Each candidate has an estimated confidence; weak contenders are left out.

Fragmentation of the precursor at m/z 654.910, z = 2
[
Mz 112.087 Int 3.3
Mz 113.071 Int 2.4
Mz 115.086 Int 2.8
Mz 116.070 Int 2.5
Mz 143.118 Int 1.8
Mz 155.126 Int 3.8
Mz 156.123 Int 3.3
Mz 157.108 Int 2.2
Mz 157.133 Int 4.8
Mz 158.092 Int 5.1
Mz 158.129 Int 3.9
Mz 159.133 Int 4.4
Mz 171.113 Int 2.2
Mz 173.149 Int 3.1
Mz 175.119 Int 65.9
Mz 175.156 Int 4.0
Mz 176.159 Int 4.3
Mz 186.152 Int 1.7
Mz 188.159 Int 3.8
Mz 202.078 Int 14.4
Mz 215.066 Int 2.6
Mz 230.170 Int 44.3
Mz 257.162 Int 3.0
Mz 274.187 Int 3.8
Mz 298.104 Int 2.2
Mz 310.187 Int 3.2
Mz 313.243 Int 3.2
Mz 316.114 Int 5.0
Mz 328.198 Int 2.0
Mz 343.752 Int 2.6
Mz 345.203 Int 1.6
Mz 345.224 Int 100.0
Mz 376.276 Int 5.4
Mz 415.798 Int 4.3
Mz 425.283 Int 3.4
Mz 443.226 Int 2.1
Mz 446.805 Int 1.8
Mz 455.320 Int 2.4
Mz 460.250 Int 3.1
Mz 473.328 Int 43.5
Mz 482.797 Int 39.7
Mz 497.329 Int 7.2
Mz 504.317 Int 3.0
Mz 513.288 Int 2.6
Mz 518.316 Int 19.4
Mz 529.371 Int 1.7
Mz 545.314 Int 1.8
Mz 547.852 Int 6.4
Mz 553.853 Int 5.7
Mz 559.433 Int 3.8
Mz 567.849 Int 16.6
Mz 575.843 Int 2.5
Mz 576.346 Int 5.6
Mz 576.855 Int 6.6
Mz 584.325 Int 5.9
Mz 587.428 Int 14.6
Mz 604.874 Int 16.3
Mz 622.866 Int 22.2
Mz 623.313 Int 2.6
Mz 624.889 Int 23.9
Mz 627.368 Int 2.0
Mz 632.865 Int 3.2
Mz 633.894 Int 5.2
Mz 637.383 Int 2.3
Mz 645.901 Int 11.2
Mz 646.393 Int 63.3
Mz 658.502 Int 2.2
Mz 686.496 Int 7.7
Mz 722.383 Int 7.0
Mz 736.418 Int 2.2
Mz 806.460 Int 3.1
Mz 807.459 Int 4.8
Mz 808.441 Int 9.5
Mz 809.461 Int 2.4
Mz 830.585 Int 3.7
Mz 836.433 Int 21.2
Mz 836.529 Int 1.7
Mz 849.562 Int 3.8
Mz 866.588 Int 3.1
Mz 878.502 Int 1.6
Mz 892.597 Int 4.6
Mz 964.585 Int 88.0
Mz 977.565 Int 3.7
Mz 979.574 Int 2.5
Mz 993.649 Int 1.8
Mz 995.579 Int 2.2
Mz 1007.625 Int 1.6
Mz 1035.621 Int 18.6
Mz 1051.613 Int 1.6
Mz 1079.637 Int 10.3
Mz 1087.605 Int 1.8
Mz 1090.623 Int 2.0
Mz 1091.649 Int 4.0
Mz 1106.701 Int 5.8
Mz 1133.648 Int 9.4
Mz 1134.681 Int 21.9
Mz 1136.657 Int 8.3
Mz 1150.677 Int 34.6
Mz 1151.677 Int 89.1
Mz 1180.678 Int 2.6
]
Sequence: (tmt)-K(tmt)VYDAVR
Posterior probability: 90%
Runners-up: none
Modifications: a TMT 6/10/11-plex tag on the N-terminus and a TMT 6/10/11-plex tag on K1; Calculated mass: 1307.7967 Da; Matched intensity: 53%; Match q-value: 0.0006; Protein match: ATP synthase gamma chain (atpG, A0A1Z3W1H3); Location: 120-126
Interpreted peaks:
ion	m/z
R-NH3 immonium	112.087
internal AV-CO	143.118
y1-H2O	157.108
y1-NH3	158.092
internal AV	171.113
y1	175.119
whole tag	230.170
y2-NH3	257.162
y2	274.187
y3-NH3	328.198
y3	345.224
y4-NH3	443.226
y4	460.250
b4++	482.797
b5++	518.316
a1	559.433
b6++	567.849
b1	587.428
y5	623.313
precursor-H2O++	645.901
precursor-NH3++	646.393
a2	658.502
b2	686.496
y6	722.383
b3	849.562
b4	964.585
a5	1007.625
b5	1035.621
a6	1106.701
b6	1134.681

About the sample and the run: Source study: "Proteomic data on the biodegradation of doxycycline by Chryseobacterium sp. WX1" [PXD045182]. The biological material was derived from Chryseobacterium sp. P567. The digest was prepared with trypsin. The mass spectrometer used was Orbitrap Exploris 480, with HCD as the fragmentation method.